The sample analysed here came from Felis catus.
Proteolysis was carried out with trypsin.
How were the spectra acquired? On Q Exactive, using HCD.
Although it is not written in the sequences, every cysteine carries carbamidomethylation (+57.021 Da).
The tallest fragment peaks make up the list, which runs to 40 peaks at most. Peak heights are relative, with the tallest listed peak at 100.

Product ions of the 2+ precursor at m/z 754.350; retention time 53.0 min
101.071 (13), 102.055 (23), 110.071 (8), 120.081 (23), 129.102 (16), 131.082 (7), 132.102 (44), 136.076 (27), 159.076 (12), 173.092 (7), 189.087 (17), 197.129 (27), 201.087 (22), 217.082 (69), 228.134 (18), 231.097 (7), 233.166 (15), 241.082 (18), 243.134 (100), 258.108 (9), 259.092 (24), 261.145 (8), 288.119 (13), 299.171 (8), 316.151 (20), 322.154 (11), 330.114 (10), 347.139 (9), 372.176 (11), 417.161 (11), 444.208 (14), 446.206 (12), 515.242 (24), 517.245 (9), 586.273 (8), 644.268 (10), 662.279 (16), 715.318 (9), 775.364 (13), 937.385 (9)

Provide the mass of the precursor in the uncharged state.
1506.685 Da, obtained as 2 × (m/z − 1.00728).

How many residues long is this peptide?
It contains 14 residues.

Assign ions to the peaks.
132.10 → y(1) +L
261.15 → y(2) +E
217.08 → b(2) +SE
316.15 → b(3) +V
444.21 → b(4) +Q
515.24 → b(5) +A
662.28 → b(6) +M[Oxidation]
775.36 → b(7) +L
243.13 → y(2)-H2O
372.18 → y(3)-H2O
715.32 → y(7)-H2O
644.27 → b(6)-H2O
189.09 → a(2)
131.08 → int SA-CO
159.08 → int SA
173.09 → int AE-CO
201.09 → int AE
228.13 → int VQ
231.10 → int EE-CO
241.08 → int EE-H2O
259.09 → int EE
288.12 → int SAE
299.17 → int VQA
347.14 → int QAM[Oxidation]
417.16 → int SAEE
446.21 → int VQAM[Oxidation]
101.07 → imm(Q)
102.06 → imm(E)

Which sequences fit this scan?
SEVQAM[Oxidation]LGQSAEEL
Reliability: almost certain
Alternative assignments: none close

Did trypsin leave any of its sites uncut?
None present.

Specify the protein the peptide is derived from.
Apolipoprotein E (NOP53, A0ABI7Y5R7), residues 351 to 364.

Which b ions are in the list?
b2, b3, b4, b5, b6 and b7.